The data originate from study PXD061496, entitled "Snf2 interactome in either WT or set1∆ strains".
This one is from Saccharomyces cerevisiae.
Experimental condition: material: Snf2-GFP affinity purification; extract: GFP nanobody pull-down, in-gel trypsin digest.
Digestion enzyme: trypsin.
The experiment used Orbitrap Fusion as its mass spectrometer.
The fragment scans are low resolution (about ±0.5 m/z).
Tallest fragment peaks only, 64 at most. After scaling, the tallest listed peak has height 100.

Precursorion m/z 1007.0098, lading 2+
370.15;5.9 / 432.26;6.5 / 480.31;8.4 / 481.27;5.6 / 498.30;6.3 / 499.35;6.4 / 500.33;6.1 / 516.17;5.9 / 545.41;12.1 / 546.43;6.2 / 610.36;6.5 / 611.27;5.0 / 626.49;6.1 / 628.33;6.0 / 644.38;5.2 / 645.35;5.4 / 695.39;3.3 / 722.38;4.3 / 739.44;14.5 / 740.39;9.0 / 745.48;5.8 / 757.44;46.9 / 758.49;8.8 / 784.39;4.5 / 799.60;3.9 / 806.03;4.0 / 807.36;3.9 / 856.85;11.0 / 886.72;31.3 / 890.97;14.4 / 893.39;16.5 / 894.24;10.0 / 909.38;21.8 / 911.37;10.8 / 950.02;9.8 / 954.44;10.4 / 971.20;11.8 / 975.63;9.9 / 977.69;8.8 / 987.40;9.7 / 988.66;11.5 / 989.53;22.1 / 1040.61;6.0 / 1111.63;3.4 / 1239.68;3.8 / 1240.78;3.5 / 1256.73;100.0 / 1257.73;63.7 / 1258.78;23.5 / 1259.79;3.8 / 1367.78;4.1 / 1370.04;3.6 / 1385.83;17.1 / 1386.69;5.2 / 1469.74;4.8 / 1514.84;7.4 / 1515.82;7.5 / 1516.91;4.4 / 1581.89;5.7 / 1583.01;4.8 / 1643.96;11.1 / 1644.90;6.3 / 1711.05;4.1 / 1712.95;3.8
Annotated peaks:
y4 432.26
b4 499.35
y5 545.41
b5-H2O 610.36
y6-H2O 626.49
b5 628.33
y6 644.38
b6-H2O 739.44
y7 745.48
b6 757.44
b6 isotope 758.49
y15++ 886.72
b8 1040.61
y11-NH3 1239.68
y11-NH3 isotope 1240.78
y11 1256.73
y11 isotope 1257.73
y12-H2O 1367.78
y12 1385.83
y12 isotope 1386.69
y13 1514.84
y13 isotope 1515.82
b13 1581.89
b13 isotope 1583.01
y14 1643.96
y14 isotope 1644.90
Possible peptides:
#1 IQKEEEPE(+57.02)NNTVIEGVK | 70%
Neutral mass: 2012.005 Da